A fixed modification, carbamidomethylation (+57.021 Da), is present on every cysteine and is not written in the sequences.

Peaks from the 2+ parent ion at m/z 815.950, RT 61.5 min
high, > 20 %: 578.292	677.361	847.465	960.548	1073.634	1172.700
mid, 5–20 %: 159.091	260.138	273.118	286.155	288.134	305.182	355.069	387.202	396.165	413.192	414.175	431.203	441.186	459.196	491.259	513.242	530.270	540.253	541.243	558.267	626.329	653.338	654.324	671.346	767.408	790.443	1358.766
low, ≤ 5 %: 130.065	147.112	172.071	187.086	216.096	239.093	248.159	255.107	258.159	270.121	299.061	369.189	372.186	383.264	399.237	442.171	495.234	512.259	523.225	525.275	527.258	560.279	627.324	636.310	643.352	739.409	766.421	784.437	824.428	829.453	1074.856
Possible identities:
#1 GNTWVLIGIVSWGTK	99%
Modifications: none; Formula: C77H119N19O20; Explained intensity: 87%; Backbone bonds with an ion: 13 of 14; Protein: Chymotrypsin-like protease CTRL-1 (CTRL, P40313); Protein positions: 223-237; Precursor neutral mass: 1629.885 Da; Stretches of unproven order: G1-N2
Annotated peaks:
- y1, 147.112
- imm W, 159.091
- b2, 172.071
- int. NT, 216.096
- y2, 248.159
- b3-H2O, 255.107
- int. WV-CO, 258.159
- int. TW-CO, 260.138
- int. TW-H2O, 270.121
- b3, 273.118
- int. WV, 286.155
- int. TW, 288.134
- y3, 305.182
- int. TWV-H2O, 369.189
- int. VLIG, 383.264
- int. TWV, 387.202
- int. WVL, 399.237
- a4, 431.203
- b4-H2O, 441.186
- b4-NH3, 442.171
- b4, 459.196
- y4, 491.259
- a5, 530.270
- b5-H2O, 540.253
- b5-NH3, 541.243
- b5, 558.267
- y5-H2O, 560.279
- y5, 578.292
- a6, 643.352
- b6-H2O, 653.338
- b6-NH3, 654.324
- b6, 671.346
- y6, 677.361
- b7-H2O, 766.421
- b7-NH3, 767.408
- b7, 784.437
- y7, 790.443
- b8-NH3, 824.428
- y8-H2O, 829.453
- y8, 847.465
- y9, 960.548
- y10, 1073.634
- y11, 1172.700
- y12, 1358.766

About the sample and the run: The analysed material came from Homo sapiens. The proteins had been digested by trypsin. For these spectra the fragmentation method was HCD.